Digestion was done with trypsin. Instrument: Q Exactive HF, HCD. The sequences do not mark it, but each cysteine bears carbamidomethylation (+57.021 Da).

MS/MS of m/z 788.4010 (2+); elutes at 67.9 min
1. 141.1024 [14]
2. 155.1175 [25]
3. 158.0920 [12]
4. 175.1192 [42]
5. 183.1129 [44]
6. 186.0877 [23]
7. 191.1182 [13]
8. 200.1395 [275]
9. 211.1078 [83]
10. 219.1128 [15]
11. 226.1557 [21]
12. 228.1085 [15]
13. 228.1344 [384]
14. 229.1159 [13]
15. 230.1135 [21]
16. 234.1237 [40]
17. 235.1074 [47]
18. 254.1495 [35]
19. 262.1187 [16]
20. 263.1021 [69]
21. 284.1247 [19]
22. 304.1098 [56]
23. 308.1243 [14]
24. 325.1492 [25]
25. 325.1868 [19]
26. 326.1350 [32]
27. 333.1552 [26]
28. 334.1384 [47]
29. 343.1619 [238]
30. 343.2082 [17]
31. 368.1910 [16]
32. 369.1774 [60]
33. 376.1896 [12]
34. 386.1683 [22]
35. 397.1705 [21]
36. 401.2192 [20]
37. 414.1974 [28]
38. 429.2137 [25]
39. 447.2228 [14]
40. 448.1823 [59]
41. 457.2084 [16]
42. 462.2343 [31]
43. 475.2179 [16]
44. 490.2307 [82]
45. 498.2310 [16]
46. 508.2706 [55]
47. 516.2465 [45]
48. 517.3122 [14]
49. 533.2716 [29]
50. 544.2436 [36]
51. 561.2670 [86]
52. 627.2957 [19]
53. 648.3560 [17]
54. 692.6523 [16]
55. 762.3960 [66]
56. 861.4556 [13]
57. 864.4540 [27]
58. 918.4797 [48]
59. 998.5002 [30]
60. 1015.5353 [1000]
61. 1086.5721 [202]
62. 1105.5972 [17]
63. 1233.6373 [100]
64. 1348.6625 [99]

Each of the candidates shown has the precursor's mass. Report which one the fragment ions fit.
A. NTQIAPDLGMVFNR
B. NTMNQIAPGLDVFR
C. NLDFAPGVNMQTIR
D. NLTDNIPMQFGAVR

C, NLDFAPGVNMQTIR. The b and y ions that match come to 1 for A, 1 for B, 15 for C and 3 for D.

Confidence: 0.99
Ions assigned: 175.1192 y1; 517.3122 y4; 648.3560 y5; 762.3960 y6; 861.4556 y7; 918.4797 y8; 1015.5353 y9; 508.2706 y9^2+; 1086.5721 y10; 1233.6373 y11; 1348.6625 y12; 228.1344 b2; 343.1619 b3; 490.2307 b4; 561.2670 b5; 158.0920 y1-NH3; 998.5002 y9-NH3; 211.1078 b2-NH3; 325.1492 b3-H2O; 326.1350 b3-NH3; 544.2436 b5-NH3; 200.1395 a2; 462.2343 a4; 533.2716 a5; 191.1182 int. FA-CO; 219.1128 int. FA; 230.1135 int. QT; 235.1074 int. DF-CO; 254.1495 int. PGV; 263.1021 int. DF; 325.1868 int. APGV; 334.1384 int. DFA; 368.1910 int. PGVN; 376.1896 int. LDF; 447.2228 int. LDFA; 627.2957 int. PGVNMQ